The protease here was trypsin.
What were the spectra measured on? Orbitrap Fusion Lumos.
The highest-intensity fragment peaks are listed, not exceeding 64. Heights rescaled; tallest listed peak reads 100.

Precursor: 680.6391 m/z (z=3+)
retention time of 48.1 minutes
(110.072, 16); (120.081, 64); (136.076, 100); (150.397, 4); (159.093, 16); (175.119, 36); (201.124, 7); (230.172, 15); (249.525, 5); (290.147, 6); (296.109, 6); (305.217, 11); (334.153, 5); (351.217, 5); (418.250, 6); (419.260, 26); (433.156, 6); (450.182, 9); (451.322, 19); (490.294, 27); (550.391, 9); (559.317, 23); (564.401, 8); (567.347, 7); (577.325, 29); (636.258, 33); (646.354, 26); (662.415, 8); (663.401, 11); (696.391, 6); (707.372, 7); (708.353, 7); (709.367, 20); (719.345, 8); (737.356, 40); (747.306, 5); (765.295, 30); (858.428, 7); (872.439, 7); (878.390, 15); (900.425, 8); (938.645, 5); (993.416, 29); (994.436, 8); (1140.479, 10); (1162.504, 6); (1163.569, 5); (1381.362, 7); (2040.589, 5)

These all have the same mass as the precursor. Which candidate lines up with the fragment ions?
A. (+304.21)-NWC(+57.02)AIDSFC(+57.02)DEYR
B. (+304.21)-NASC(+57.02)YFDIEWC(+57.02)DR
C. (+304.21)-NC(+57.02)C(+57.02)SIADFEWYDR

Answer: B
The b and y ions that match come to 2 for A, 14 for B and 3 for C.

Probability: 0.99
Marked peaks: 136.076 (Imm-Y), 120.081 (Imm-F), 737.356 (b4), 175.119 (y1), 636.258 (y4), 765.295 (y5), 993.416 (y7), 577.325 (b3), 490.294 (b2), 419.260 (b1), 559.317 (b3-H2O), 709.367 (a4), 159.093 (Imm-W), 878.390 (y6), 305.217 (whole tag), 1140.479 (y8), 450.182 (y3), 900.425 (b5), 719.345 (b4-H2O), 433.156 (y3-NH3), 1162.504 (b7), 290.147 (y2)